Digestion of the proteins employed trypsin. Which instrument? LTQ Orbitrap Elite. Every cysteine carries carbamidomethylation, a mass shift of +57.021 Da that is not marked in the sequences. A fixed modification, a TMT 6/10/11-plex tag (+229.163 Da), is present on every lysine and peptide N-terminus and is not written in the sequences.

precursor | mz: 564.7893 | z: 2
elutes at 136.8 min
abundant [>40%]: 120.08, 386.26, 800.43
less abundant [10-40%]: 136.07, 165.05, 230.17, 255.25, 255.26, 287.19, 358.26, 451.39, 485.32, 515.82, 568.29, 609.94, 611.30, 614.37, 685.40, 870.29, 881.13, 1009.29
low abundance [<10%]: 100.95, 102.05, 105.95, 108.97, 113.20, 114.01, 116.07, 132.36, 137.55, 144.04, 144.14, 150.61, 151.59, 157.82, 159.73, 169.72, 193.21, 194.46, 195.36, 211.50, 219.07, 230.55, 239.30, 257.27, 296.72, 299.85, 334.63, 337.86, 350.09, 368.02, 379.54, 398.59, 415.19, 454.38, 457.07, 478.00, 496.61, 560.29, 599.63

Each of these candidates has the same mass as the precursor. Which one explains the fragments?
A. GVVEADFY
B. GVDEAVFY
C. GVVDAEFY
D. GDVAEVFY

GVVEADFY, listed as A. For the b and y ions, the match counts are 6 for A, 3 for B, 4 for C and 2 for D.

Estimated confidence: probable, 95%
Fragment matches: b1 +G = 287.19 | b2 +V = 386.26 | b3 +V = 485.32 | b4 +E = 614.37 | b5 +A = 685.40 | b6 +D = 800.43 | a2 = 358.26 | imm(E) = 102.05 | imm(F) = 120.08 | imm(Y) = 136.07 | intact tag = 230.17